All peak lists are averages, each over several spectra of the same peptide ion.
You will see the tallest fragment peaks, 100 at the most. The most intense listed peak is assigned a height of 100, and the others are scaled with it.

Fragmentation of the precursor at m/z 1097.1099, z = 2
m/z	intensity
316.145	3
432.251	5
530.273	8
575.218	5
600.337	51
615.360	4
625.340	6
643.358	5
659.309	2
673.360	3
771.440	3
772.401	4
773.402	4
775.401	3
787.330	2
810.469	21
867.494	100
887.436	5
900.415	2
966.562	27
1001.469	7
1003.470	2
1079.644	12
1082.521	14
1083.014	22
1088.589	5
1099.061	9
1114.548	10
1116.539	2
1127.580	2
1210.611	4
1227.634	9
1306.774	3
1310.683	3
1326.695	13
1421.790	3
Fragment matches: int. SLD 316.145; y4 432.251; b5 530.273; y6 600.337; a6 615.360; b6-H2O 625.340; b6 643.358; b7 772.401; y8 810.469; y9 867.494; b8 887.436; y10 966.562; b9 1001.469; y11 1079.644; precursor-NH3^2+ 1088.589; b10 1114.548; b11-NH3 1210.611; b11 1227.634; y13 1306.774; b12 1326.695; y14 1421.790
Possible identities:
- LTSLDLEDNLLVGPIPASLGR: near certain, 99%
Calculated monoisotopic mass: 2192.2052 Da; Bonds covered: 11 of 20; Order not shown by the fragments: L1-D5, P14-I15, P16-A17, S18-R21

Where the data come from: The sample was prepared from Zea mays. Tandem mass spectra were obtained by CID.